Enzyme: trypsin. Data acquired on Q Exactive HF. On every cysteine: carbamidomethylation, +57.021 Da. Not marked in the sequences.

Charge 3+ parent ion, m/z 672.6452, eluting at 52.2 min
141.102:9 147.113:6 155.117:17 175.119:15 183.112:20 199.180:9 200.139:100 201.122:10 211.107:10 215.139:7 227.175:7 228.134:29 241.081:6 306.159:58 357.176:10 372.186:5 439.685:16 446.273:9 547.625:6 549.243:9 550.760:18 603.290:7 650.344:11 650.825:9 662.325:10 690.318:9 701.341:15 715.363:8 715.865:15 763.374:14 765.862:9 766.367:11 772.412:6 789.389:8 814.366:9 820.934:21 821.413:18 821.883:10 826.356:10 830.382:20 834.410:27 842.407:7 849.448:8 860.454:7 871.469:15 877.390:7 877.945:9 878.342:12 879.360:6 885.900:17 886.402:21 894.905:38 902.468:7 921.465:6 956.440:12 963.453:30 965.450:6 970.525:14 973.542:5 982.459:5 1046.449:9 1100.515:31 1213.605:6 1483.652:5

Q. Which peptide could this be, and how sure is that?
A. {"NLEEETSLHEATLQDMR": 0.90}

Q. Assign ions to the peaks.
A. y1 (175.119); internal SL-18 (183.112); a2 (200.139); internal SL (201.122); b2-17 (211.107); internal TL (215.139); b2 (228.134); y2 (306.159); b3 (357.176); y4 (549.243); y9^2 (550.760); y5 (662.325); y12^2 (701.341); y6 (763.374); y13^2 (765.862); y13^2 isotope (766.367); y14^2 (830.382); y7 (834.410); y15-18^2 (885.900); y15-18^2 isotope (886.402); y15^2 (894.905); y8 (963.453); y9 (1100.515); y10 (1213.605)